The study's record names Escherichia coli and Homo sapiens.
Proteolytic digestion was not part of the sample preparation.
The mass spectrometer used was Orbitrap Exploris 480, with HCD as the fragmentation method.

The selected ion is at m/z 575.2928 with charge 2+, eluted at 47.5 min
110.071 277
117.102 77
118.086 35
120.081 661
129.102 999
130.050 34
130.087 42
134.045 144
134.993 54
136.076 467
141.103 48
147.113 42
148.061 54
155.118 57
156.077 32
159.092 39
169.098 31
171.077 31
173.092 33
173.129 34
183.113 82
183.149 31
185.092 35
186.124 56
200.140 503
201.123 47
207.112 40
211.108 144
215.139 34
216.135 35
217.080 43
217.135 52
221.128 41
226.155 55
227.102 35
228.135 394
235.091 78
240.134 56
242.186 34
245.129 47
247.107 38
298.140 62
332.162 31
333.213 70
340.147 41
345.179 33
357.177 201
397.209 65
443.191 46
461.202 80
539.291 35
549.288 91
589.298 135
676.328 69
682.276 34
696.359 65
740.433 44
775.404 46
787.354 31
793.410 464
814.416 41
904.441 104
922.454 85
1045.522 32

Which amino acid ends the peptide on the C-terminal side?
V, that is, valine.

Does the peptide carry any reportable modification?
No, there is none to report.

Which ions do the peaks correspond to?
118.086,y(1)
120.081,imm(F)
200.140,a(2)
211.108,b(2)-NH3
216.135,int(KS)
217.080,int(SE)
217.135,int(PF-CO)
227.102,int(EP)
228.135,b(2)
245.129,int(PF)
332.162,int(PFS)
333.213,y(3)
340.147,b(3)-NH3
345.179,int(SEK)
357.177,b(3)
397.209,y(7)^2
461.202,int(EPFS)
549.288,y(5)
589.298,int(PFSEK)
676.328,int(PFSEKS)
696.359,y(6)
775.404,y(7)-H2O
793.410,y(7)
904.441,y(8)-H2O
922.454,y(8)

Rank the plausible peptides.
1. NLEPFSEKSV (99%)

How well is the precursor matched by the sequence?
The computed m/z is 575.2930; the error is therefore -0.3 ppm.

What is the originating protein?
Protein-glutamine gamma-glutamyltransferase 2 (TGM2, P21980, Homo sapiens), residues 533 to 542.

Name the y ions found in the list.
y1, y3, y5, y6, y7 and y8.